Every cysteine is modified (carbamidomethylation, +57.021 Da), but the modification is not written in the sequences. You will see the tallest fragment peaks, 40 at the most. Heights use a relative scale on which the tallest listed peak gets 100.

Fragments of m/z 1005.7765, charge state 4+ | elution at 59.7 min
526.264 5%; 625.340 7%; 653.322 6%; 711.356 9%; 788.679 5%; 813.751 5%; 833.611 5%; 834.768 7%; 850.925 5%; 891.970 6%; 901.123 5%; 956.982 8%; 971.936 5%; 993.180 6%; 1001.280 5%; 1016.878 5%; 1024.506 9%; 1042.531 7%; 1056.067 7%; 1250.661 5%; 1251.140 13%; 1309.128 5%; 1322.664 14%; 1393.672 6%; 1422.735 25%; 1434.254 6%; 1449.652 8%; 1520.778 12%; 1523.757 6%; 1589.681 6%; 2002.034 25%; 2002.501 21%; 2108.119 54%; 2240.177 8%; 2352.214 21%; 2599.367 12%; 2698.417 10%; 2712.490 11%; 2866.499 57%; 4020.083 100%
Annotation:
653.322  b13-17^2
711.356  b14^2
956.982  b18^2
1001.280  prec-18^4
1250.661  y22^2
1322.664  b13
1422.735  y12-18
1520.778  b15
2108.119  y19
2599.367  y23
2698.417  y24
2866.499  y26
4020.083  prec
Match: DVDKDPLLGSNPAVVFNMPLSSGLLTDKLTTNYLESR (prob. 0.60)

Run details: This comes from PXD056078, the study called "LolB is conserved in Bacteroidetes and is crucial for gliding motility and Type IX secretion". Sample species: Flavobacterium johnsoniae. Proteolytic enzyme: trypsin. Which instrument? timsTOF Pro.